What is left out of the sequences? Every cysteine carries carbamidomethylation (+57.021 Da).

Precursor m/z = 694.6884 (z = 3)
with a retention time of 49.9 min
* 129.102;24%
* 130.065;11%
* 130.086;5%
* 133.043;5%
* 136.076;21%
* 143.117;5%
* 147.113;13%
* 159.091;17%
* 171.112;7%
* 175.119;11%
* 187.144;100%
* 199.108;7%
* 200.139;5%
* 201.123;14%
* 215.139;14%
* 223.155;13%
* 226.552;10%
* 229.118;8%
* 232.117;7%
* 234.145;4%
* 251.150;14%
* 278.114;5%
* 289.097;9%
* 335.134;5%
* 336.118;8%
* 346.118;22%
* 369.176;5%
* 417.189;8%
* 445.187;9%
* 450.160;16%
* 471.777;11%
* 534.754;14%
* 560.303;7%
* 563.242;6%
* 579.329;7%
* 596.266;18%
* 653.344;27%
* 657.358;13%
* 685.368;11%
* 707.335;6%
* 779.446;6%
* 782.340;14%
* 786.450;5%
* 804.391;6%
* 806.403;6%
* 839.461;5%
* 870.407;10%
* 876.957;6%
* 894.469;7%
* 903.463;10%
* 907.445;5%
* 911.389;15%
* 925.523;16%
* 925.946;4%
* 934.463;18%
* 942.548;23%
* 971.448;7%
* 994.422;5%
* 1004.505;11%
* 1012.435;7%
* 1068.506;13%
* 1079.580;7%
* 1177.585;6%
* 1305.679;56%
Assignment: TIDGYNIPEGKDEFTVRK
Estimated confidence: 90%
Modified residues: none
Chemical formula: C92H144N24O31
Theoretical neutral mass: 2081.0429 Da
Cleavages seen: 7 of 17
From protein: Probable glycine dehydrogenase (decarboxylating) subunit 1 (gcvPA, H9UCE7)
Position in protein: 37-54
Observed mass: 2081.043 Da
Ion assignments:
- 147.11: y1
- 779.45: y6
- 894.47: y7
- 1079.58: y9
- 1305.68: y11
- 653.34: y11^2
- 876.96: y15^2
- 934.46: y16^2
- 215.14: b2
- 129.10: y1-18
- 130.09: y1-17
- 925.95: y16-17^2
- 369.18: b4-18
- 187.14: a2
- 335.13: int GYN
- 336.12: int DGY
- 450.16: int DGYN
- 136.08: Imm-Y
Apparently also in the isolation window: HISEEWETPTYM(+15.99)AAEAAK, 3+, precursor 693.98. Ions: b2 251.15, y6 560.30, b5 596.27, y7 707.34, y8 870.41, b7 911.39, y9 971.45, b8 1012.44, y10 1068.51

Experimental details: Sampled organism(s): Fervidobacterium pennivorans DSM 9078. Conditions of this sample: strain: DSM 9078; genome: CP003260. Proteins were cut into peptides with trypsin. Instrument | Orbitrap Exploris 480.